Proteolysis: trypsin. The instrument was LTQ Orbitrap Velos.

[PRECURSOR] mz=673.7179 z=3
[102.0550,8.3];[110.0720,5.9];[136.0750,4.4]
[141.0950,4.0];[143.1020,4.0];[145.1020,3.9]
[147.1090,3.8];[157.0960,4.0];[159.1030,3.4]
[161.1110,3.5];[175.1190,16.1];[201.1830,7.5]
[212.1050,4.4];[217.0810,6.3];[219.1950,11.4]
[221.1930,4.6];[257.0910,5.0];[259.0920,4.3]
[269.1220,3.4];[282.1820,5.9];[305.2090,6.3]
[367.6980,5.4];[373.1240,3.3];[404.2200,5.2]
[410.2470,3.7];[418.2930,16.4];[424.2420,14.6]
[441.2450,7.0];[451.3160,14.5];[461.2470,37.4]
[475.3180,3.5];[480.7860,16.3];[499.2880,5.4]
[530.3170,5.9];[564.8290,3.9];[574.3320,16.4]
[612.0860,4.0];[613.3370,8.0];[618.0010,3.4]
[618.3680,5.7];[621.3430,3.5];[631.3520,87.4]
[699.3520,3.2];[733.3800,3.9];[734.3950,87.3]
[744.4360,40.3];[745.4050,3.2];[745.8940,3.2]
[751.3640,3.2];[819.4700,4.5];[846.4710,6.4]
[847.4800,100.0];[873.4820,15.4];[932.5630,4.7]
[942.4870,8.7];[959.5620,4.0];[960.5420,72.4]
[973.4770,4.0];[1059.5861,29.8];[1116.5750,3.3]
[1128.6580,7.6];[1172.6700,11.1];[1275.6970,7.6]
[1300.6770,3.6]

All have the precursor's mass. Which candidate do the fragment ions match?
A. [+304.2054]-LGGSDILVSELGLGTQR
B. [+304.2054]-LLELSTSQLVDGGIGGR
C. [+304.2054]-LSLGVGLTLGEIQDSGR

A, that is, [+304.2054]-LGGSDILVSELGLGTQR. Matched ions (b and y): 14 for A, 2 for B and 2 for C.

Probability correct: 99%
Identified fragments: y1 at 175.1190, y3 at 404.2200, y4 at 461.2470, y5 at 574.3320, y6 at 631.3520, y7 at 744.4360, y8 at 873.4820, y10 at 1059.5861, y11 at 1172.6700, b1 at 418.2930, b2 at 475.3180, b5 at 734.3950, b6 at 847.4800, b10 at 1275.6970, y6-18 at 613.3370, y9-18 at 942.4870, b9-18 at 1128.6580, internal SE at 217.0810, imm(E) at 102.0550